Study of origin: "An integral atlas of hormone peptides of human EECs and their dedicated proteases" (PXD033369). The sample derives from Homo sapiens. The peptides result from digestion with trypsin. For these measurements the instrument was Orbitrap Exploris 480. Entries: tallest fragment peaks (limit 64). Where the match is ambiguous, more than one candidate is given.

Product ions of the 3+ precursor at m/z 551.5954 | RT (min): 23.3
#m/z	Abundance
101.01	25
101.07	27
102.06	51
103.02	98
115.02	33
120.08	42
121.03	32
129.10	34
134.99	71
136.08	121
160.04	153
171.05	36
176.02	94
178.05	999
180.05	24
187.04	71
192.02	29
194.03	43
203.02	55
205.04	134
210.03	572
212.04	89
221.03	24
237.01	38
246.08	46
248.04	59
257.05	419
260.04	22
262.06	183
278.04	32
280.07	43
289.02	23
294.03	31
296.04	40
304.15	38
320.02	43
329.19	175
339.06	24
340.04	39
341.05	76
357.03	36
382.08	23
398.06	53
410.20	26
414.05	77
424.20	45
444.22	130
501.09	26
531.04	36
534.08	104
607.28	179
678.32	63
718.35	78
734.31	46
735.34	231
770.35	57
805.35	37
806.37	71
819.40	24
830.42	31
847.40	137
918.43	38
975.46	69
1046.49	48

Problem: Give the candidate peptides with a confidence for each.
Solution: IFRDGEEAGAYDGPR (0.99)

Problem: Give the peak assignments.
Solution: 329.19 (y3), 444.22 (y4), 607.28 (y5), 304.15 (y5++), 678.32 (y6), 735.34 (y7), 806.37 (y8), 770.35 (y14++), 718.35 (b6), 847.40 (b7), 424.20 (b7++), 918.43 (b8), 975.46 (b9), 1046.49 (b10), 819.40 (a7), 102.06 (imm(E)), 120.08 (imm(F)), 136.08 (imm(Y))